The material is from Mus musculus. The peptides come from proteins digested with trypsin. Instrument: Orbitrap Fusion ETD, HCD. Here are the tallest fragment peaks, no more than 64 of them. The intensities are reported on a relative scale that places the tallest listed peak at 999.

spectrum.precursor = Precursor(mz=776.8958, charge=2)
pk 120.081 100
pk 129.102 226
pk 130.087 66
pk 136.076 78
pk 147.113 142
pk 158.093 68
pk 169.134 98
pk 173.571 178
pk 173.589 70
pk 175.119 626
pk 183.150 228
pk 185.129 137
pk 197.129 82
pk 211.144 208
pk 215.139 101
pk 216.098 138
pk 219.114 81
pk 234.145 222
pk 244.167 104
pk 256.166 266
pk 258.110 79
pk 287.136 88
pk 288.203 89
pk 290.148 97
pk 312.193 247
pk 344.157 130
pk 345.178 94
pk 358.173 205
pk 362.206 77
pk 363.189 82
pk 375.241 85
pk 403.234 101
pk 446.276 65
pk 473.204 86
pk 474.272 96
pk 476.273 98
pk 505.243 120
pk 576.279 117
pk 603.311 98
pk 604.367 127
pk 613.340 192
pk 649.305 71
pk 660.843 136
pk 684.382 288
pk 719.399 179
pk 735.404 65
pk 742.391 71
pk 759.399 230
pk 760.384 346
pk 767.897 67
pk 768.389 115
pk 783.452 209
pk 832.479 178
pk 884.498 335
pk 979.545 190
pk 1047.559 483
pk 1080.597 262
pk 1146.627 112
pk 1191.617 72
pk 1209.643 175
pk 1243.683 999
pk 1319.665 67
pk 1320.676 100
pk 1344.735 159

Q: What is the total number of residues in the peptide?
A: It has 13 residues.

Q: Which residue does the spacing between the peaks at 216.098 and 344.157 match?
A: The gap comes to 128.059. The residue that fits is glutamine (Q), residue mass 128.059.

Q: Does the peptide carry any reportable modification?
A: No reportable modification.

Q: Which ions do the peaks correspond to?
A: y1 +K (147.113), y2 +S (234.145), y3 +E (363.189), y4 +I (476.273), y5 +K (604.367), y6 +D (719.399), y7 +L (832.479), y8 +F (979.545), y9 +T (1080.597), y10 +E (1209.643), b2 +TN (216.098), b3 +Q (344.157), b4 +E (473.204), b11 (1319.665), y1-18 (129.102), y1-17 (130.087), y3-18 (345.178), y10-18 (1191.617), y11-17 (1320.676), y11-17^2 (660.843), p-18^2 (767.897), p-17^2 (768.389), int TFL (362.206), imm. F (120.081)

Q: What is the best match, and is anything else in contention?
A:
- TNQETFLDKIESK - 0.99

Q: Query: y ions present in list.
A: y1, y2, y3, y4, y5, y6, y7, y8, y9 and y10.